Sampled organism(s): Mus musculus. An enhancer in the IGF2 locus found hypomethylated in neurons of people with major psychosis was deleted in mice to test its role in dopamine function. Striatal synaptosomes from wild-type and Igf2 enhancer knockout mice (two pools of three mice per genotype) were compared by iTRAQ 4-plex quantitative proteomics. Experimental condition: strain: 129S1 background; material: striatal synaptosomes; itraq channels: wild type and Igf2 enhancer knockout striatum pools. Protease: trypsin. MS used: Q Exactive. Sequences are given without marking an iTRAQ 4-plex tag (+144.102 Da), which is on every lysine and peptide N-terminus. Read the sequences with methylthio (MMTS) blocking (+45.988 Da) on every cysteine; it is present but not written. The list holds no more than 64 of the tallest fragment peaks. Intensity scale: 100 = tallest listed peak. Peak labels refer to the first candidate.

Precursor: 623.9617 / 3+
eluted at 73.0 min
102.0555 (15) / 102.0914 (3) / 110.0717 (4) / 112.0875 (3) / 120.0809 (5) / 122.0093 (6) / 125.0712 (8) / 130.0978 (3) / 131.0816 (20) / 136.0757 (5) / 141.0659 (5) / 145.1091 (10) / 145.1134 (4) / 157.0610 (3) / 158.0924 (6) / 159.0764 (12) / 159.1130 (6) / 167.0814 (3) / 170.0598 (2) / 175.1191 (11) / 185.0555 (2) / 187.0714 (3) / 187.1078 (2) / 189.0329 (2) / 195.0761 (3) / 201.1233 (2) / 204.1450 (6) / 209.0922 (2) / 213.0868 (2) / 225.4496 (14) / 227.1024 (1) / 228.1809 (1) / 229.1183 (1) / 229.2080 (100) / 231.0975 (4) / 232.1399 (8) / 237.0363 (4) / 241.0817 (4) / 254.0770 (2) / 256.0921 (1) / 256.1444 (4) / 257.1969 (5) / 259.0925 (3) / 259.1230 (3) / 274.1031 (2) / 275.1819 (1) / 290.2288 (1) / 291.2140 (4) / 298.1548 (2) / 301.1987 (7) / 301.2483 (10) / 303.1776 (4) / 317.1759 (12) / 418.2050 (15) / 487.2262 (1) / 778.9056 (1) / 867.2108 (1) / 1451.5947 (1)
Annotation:
y1: 175.1191
b1: 232.1399
b2: 303.1776
b3: 418.2050
y1-NH3: 158.0924
a1: 204.1450
a2: 275.1819
immonium E: 102.0555
immonium R-NH3: 112.0875
intact tag: 145.1091
Rank 1: SADCSVEEEPWKR, probability 90%
Calculated monoisotopic mass: 1868.8641 Da
Precursor error: -0.4 ppm
Bond coverage: 4 of 12
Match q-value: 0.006
From protein: Excitatory amino acid transporter 2 (Slc1a2, P43006)
Position in protein: 558-570
Protein's organism: Mus musculus
Residues whose order the peaks leave open: C4-K12